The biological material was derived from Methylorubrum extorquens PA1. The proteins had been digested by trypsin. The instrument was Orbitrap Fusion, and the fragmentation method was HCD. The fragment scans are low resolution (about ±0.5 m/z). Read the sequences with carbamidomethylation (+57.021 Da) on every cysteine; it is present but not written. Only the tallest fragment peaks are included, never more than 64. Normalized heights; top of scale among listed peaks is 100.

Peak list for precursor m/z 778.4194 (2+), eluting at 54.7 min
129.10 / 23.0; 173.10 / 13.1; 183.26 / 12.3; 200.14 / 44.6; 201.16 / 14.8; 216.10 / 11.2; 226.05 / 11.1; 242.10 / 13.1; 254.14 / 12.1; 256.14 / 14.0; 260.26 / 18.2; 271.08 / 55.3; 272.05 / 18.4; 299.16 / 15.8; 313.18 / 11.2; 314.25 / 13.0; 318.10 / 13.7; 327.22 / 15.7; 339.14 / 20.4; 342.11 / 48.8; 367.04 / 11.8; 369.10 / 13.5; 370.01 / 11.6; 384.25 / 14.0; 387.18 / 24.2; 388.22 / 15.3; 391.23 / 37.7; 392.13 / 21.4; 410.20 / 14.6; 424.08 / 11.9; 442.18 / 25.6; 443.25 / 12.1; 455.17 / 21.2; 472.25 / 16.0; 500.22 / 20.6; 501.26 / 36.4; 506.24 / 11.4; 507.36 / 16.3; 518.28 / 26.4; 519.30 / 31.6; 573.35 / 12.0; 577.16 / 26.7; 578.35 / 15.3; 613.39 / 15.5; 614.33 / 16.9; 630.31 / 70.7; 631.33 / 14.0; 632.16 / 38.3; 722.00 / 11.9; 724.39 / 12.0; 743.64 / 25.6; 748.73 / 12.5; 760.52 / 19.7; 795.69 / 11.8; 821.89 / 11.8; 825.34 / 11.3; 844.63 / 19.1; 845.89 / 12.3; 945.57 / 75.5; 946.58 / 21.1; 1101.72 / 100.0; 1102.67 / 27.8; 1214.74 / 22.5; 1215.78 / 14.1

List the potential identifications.
AQAAIGVTTLPCPTR 99%

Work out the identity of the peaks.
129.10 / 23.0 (n/a); 173.10 / 13.1 (n/a); 183.26 / 12.3 (b2-NH3); 200.14 / 44.6 (b2); 201.16 / 14.8 (n/a); 216.10 / 11.2 (n/a); 226.05 / 11.1 (n/a); 242.10 / 13.1 (n/a); 254.14 / 12.1 (b3-NH3); 256.14 / 14.0 (n/a); 260.26 / 18.2 (n/a); 271.08 / 55.3 (b3); 272.05 / 18.4 (n/a); 299.16 / 15.8 (n/a); 313.18 / 11.2 (n/a); 314.25 / 13.0 (a4); 318.10 / 13.7 (n/a); 327.22 / 15.7 (n/a); 339.14 / 20.4 (n/a); 342.11 / 48.8 (b4); 367.04 / 11.8 (n/a); 369.10 / 13.5 (n/a); 370.01 / 11.6 (n/a); 384.25 / 14.0 (n/a); 387.18 / 24.2 (n/a); 388.22 / 15.3 (n/a); 391.23 / 37.7 (n/a); 392.13 / 21.4 (n/a); 410.20 / 14.6 (n/a); 424.08 / 11.9 (n/a); 442.18 / 25.6 (n/a); 443.25 / 12.1 (n/a); 455.17 / 21.2 (b5); 472.25 / 16.0 (n/a); 500.22 / 20.6 (n/a); 501.26 / 36.4 (n/a); 506.24 / 11.4 (n/a); 507.36 / 16.3 (n/a); 518.28 / 26.4 (n/a); 519.30 / 31.6 (n/a); 573.35 / 12.0 (n/a); 577.16 / 26.7 (n/a); 578.35 / 15.3 (n/a); 613.39 / 15.5 (y5-NH3); 614.33 / 16.9 (n/a); 630.31 / 70.7 (y5); 631.33 / 14.0 (y5 13C); 632.16 / 38.3 (n/a); 722.00 / 11.9 (n/a); 724.39 / 12.0 (n/a); 743.64 / 25.6 (y6); 748.73 / 12.5 (n/a); 760.52 / 19.7 (n/a); 795.69 / 11.8 (n/a); 821.89 / 11.8 (n/a); 825.34 / 11.3 (n/a); 844.63 / 19.1 (y7); 845.89 / 12.3 (n/a); 945.57 / 75.5 (y8); 946.58 / 21.1 (y8 13C); 1101.72 / 100.0 (y10); 1102.67 / 27.8 (y10 13C); 1214.74 / 22.5 (y11); 1215.78 / 14.1 (y11 13C)

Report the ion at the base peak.
The m/z 1101.72 peak is y10, meaning the last 10 residues (GVTTLPCPTR), charge 1+.